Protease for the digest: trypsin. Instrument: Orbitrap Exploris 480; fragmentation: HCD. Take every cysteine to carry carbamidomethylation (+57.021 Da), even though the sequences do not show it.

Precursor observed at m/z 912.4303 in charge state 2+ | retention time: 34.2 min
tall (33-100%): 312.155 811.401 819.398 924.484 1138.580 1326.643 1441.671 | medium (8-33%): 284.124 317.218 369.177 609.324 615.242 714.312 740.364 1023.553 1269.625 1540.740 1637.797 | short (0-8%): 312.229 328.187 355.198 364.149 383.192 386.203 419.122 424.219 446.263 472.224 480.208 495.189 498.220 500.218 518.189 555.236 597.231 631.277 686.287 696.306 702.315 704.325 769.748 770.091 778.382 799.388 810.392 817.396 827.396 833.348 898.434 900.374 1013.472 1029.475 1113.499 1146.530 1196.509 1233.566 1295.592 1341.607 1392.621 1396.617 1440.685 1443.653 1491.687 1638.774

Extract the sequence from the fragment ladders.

Precursor neutral mass is 1822.846 Da (m/z 912.4303, charge state 2+).

Take water plus a proton (19.018) as the start and read the y series from the C-terminus:
y ion 317.218: +298.200 = a gap, not read here
y ion 446.263: +129.045 = E
y ion 609.324: +163.061 = Y
y ion 740.364: +131.040 = M
y ion 811.401: +71.037 = A
y ion 924.484: +113.083 = L/I
y ion 1023.553: +99.069 = V
y ion 1138.580: +115.027 = D
y ion 1269.625: +131.045 = M
y ion 1326.643: +57.018 = G
y ion 1441.671: +115.028 = D
y ion 1540.740: +99.069 = V
y ion 1637.797: +97.057 = P
From the last y ion to the whole peptide (MH+): 186.06 = a gap that could be A + D, or E + G

b ladder, read from the N-terminal end, beginning with a proton (1.007):
b ion 284.124: +283.117 = a gap that could be P + W
b ion 383.192: +99.068 = V
b ion 498.220: +115.028 = D
b ion 555.236: +57.016 = G
b ion 686.287: +131.051 = M
b ion 900.374: +214.087 = a gap that could be D + V

Result: (186.06 Da)PVDGMDVLAMYE(298.200 Da), incomplete where a mass is shown. Any L could be I.

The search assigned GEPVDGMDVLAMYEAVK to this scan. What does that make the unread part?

Gap 186.06 -> GE (186.064)
Gap 298.200 -> AVK (298.200)
Peptide mass: 1822.848 Da (calculated).

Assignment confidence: 0.99
Fragment annotation: 317.218 = y3, 446.263 = y4, 609.324 = y5, 740.364 = y6, 811.401 = y7, 924.484 = y8, 1023.553 = y9, 1138.580 = y10, 1269.625 = y11, 1326.643 = y12, 1441.671 = y13, 1540.740 = y14, 1637.797 = y15, 819.398 = y15^2+, 284.124 = b3, 383.192 = b4, 498.220 = b5, 555.236 = b6, 686.287 = b7, 900.374 = b9, 810.392 = y15-H2O^2+, 480.208 = b5-H2O, 355.198 = a4, 312.155 = int(PVD), 328.187 = int(DVL), 364.149 = int(YEA), 369.177 = int(PVDG), 419.122 = int(DGMD), 495.189 = int(AMYE), 500.218 = int(PVDGM), 615.242 = int(PVDGMD)